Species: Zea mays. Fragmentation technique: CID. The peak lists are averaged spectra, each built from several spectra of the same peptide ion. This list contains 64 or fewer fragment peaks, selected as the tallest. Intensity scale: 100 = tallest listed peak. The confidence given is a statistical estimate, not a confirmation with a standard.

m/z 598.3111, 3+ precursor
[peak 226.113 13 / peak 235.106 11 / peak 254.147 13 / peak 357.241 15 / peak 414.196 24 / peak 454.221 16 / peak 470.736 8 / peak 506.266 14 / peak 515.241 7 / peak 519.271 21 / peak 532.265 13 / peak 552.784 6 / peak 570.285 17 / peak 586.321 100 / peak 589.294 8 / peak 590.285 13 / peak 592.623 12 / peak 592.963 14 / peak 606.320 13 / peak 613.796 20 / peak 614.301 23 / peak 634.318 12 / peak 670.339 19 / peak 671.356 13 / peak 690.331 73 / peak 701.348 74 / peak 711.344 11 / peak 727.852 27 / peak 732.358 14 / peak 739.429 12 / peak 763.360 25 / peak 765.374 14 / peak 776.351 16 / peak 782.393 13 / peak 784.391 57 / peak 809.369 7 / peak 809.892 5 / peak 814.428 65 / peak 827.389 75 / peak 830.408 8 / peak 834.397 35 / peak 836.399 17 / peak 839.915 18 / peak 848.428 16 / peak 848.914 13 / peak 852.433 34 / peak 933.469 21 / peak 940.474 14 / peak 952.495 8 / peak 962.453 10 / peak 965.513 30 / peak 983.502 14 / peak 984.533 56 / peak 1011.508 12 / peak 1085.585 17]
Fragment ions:
532.265 y4
690.331 y6
827.389 y7
414.196 y7++
940.474 y8
470.736 y8++
1011.508 y9
506.266 y9++
570.285 y11++
613.796 y12++
670.339 y13++
727.852 y14++
784.391 y15++
848.428 y16++
226.113 b2
454.221 b4
711.344 b7
782.393 b8
809.892 b16++
515.241 y4-NH3
809.369 y7-H2O
839.915 y16-NH3++
765.374 b8-NH3
836.399 b9-NH3
592.623 precursor-NH3+++
592.963 precursor-NH3+++ 13C
614.301 y12++ 13C
Matches:
#1 PQLDLSGAAIHGTLEDR, 0.99
Calculated monoisotopic mass: 1791.9115 Da
Explained intensity: 45%
Cleavages seen: 13 of 16